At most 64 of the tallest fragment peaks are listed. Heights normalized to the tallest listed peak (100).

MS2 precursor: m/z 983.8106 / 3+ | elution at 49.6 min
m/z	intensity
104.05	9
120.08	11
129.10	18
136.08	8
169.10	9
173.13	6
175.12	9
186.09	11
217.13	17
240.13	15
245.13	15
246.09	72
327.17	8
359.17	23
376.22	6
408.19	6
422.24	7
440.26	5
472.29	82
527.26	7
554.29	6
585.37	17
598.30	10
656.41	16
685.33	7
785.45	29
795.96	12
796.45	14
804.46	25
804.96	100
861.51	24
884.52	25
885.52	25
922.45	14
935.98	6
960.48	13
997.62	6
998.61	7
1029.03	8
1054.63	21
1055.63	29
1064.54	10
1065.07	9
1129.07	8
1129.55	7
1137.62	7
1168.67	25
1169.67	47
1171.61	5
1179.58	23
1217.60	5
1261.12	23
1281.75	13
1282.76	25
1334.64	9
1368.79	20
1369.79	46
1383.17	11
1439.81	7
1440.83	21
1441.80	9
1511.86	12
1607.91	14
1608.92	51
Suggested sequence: ANPFYTEAWYTLFKQEPQDLMGATK [60%]
Annotation:
104.05 → imm. M
120.08 → imm. F
129.10 → y1-H2O
136.08 → imm. Y
186.09 → b2
245.13 → y5-H2O^2
376.22 → y4
922.45 → b15-NH3^2
960.48 → y9
1217.60 → y11
Probably mixed in: MNLPAASLNGLVEALPSLR/2 at m/z 983.55, with y1 175.12, b2 246.09, b3 359.17, y4 472.29, b5 527.26, y5 585.37, b6 598.30, y6 656.41, b7 685.33, y7 785.45, y8 884.52, y10 1054.63, y11 1168.67, y12 1281.75, y13 1368.79, y14 1439.81, y16 1607.91

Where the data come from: The sample was taken from Akkermansia muciniphila ATCC BAA-835. Sample details: strain: MucT (ATCC BAA-835); material: cells; medium: basal medium; treatment: vehicle control; time: 12 h. Digestion protease: trypsin. Instrument: Orbitrap Exploris 480; fragmentation: HCD.